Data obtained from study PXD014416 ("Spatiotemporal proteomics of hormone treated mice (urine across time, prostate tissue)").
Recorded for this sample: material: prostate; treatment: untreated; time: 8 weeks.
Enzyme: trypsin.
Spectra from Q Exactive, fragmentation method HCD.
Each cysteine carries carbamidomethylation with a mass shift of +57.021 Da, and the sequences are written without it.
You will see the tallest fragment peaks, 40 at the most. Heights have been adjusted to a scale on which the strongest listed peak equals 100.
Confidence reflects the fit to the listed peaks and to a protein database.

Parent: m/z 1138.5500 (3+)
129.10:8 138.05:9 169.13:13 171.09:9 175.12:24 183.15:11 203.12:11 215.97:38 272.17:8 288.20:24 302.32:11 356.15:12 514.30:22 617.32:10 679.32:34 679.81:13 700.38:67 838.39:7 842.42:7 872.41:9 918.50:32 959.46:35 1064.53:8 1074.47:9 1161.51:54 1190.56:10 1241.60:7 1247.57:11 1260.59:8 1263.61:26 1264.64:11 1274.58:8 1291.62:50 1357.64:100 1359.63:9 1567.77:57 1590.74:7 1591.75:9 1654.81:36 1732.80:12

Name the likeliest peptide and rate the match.
MVTERPQFSNTPSGNISPLPVSDSGDWPELR (99%)

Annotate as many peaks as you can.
[(1357.64, "y12"), (700.38, "y5"), (1567.77, "y14"), (1161.51, "y10"), (1291.62, "b11"), (1654.81, "y15"), (959.46, "y8"), (679.32, "y12++"), (1263.61, "a11"), (175.12, "y1"), (288.20, "y2"), (514.30, "y4"), (356.15, "int. PSGN"), (203.12, "a2"), (1190.56, "b10"), (1274.58, "b11-NH3"), (1260.59, "y11"), (842.42, "b7")]